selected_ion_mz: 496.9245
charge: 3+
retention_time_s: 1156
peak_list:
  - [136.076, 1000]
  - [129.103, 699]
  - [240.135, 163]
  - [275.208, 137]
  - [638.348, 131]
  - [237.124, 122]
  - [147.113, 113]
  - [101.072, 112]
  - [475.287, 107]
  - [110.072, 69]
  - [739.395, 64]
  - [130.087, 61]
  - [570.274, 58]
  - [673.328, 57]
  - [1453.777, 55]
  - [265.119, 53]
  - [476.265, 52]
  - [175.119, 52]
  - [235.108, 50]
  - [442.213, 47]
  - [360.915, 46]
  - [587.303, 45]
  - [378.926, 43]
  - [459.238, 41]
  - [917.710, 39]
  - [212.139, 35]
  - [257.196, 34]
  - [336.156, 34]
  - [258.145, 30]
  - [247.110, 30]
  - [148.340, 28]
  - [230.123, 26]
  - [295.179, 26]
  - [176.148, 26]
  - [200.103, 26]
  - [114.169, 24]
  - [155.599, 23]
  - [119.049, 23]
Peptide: KMAQQYTYAEKK (high)
PTMs: none; Calculated mass: 1487.7442 Da; Mass error: +5.0 ppm; Matched intensity: 84%; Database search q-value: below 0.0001; Source protein: Histidine--tRNA ligase (hisS, A0AAE6M688); Location: 384-395
Peak identities:
imm. Y: 136.076
y(1)-H2O: 129.103
internal EK-H2O: 240.135
y(2): 275.208
y(5): 638.348
internal YT-CO: 237.124
y(1): 147.113
imm. Q: 101.072
y(4): 475.287
y(6): 739.395
y(1)-NH3: 130.087
b(5)-NH3: 570.274
internal YT: 265.119
internal YA: 235.108
b(4)-NH3: 442.213
b(5): 587.303
b(4): 459.238
y(2)-H2O: 257.196
internal TYA: 336.156
internal EK: 258.145
internal YT-H2O: 247.110
b(4) 2+: 230.123
internal AQ: 200.103

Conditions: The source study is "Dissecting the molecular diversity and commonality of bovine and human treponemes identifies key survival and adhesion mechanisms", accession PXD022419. Sample details: material: cell pellet. Proteolytic enzyme: trypsin. Data were collected on Q Exactive.